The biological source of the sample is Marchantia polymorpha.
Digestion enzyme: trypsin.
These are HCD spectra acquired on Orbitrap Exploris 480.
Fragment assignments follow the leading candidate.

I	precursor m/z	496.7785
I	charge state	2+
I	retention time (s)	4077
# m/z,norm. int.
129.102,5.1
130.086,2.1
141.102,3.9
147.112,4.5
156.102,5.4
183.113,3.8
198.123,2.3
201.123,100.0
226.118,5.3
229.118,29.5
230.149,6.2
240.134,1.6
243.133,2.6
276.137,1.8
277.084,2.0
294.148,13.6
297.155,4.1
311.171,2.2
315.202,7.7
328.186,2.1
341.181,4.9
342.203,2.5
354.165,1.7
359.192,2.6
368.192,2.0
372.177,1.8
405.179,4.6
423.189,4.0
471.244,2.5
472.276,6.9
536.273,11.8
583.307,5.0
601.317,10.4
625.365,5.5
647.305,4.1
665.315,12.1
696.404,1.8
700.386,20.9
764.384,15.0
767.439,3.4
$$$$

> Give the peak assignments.
y1-H2O 129.102 | y1-NH3 130.086 | y1 147.112 | a2 198.123 | y2-NH3 201.123 | b2 226.118 | AAP internal 240.134 | b3 297.155 | AAPA internal 311.171 | y3 315.202 | b4 368.192 | y7 625.365 | y8 696.404 | y9 767.439

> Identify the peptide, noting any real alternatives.
* PQAAPAAAPAK (99%)

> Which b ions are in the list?
b2, b3 and b4.

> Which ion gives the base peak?
The peak at m/z 201.123 belongs to y2-NH3, i.e. the last 2 residues (AK), charge 1+ after loss of ammonia.

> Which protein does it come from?
Dihydrolipoamide acetyltransferase component of pyruvate dehydrogenase complex (AXG93_2190s1000, A0A176WGC8), residues 269 to 279 (other genes whose proteins hold it: 1).

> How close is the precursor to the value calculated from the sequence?
The error is -2.6 ppm, given a calculated m/z of 496.7798.